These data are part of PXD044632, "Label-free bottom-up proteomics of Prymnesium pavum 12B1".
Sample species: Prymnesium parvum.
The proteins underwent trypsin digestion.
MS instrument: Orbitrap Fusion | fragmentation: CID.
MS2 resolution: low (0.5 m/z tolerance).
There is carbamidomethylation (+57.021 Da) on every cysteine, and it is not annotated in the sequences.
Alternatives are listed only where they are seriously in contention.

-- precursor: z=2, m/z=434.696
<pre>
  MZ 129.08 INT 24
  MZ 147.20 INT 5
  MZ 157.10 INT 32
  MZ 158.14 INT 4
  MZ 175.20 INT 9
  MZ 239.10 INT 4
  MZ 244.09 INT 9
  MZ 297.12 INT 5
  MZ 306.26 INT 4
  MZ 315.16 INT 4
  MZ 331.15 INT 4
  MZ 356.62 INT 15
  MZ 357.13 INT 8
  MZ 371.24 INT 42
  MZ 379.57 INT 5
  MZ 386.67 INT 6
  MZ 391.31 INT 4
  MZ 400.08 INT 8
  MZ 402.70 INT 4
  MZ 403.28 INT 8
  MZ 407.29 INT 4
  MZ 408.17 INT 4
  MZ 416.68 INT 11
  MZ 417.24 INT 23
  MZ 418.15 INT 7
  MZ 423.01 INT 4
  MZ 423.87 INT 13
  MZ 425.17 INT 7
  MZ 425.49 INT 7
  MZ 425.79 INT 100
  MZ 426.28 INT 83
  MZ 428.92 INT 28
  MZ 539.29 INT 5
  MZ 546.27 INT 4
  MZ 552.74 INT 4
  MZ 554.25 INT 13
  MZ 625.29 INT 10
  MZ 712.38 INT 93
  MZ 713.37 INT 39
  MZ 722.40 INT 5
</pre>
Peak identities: a2 or y1-H2O (129.08); y1 (147.20); b2 (157.10); b3 (244.09); b4-H2O (297.12); b4 (315.16); y6(2+) (356.62); y3-H2O (407.29); y3-NH3 (408.17); y3 (425.17); precursor-H2O(2+) (425.79); y4 (554.25); y5 (625.29); y6 (712.38); y6 isotope (713.37); b7 (722.40)
Top hit: GVSAEMM(+15.99)K, 50% / GVSAEM(+15.99)MK, 45%
The peaks do not settle the modification site.